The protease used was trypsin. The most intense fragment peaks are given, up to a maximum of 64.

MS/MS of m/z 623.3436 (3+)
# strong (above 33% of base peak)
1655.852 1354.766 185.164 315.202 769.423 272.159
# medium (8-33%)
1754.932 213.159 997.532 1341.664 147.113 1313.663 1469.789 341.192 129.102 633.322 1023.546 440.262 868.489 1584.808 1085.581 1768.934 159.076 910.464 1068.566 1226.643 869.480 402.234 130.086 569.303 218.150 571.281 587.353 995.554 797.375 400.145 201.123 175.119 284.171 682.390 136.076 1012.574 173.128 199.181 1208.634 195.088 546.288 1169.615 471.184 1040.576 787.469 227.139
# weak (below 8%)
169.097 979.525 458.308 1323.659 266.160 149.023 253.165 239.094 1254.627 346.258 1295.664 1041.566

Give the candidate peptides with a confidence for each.
VLADDLRPELISGSSPAK, probability 99%

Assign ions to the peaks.
1655.852 -> y16 | 1354.766 -> y13 | 185.164 -> a2 | 315.202 -> y3 | 213.159 -> b2 | 147.113 -> y1 | 1469.789 -> y14 | 129.102 -> y1-H2O | 633.322 -> y7 | 1584.808 -> y15 | 1085.581 -> y11 | 1768.934 -> y17 | 1068.566 -> y11-NH3 | 402.234 -> y4 | 130.086 -> y1-NH3 | 218.150 -> y2 | 201.123 -> y2-NH3 | 546.288 -> y6 | 169.097 -> int. PA

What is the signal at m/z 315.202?
The ion y3 gives the peak at m/z 315.202; it corresponds to the last 3 residues (PAK), charge 1+.

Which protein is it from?
Small ribosomal subunit protein RACK1 (Q8T6T3), residues 265 to 282; it is shared, with other genes numbering 1.